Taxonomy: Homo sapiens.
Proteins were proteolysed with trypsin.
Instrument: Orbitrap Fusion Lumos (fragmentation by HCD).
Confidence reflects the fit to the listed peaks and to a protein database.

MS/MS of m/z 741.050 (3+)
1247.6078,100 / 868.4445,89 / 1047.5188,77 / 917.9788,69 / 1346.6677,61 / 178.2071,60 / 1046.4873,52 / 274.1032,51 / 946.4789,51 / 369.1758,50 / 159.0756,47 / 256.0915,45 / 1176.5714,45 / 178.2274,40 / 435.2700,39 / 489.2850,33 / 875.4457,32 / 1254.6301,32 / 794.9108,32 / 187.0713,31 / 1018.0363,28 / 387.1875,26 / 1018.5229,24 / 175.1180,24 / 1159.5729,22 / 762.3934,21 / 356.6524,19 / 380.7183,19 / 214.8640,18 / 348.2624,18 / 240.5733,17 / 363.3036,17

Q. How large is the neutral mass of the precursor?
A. Neutral mass: 2220.128 Da; formula: (m/z − 1.00728) × 3.

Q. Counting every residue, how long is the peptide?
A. Number of residues: 19.

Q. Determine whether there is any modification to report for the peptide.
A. Yes, the peptide has a diglycine remnant of ubiquitin on K7.

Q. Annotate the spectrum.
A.
1247.61 y11
868.44 y14(2+)
1047.52 y9
917.98 y15(2+)
1346.67 y12
274.10 b3
946.48 y8
369.18 b4-18
159.08 a2
256.09 b3-18
1176.57 y10
794.91 y13(2+)
187.07 b2
1018.04 y17(2+)
387.19 b4

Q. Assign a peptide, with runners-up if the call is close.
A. DASLVFK(gg)VAETANEEEVKK
Probability correct: 0.99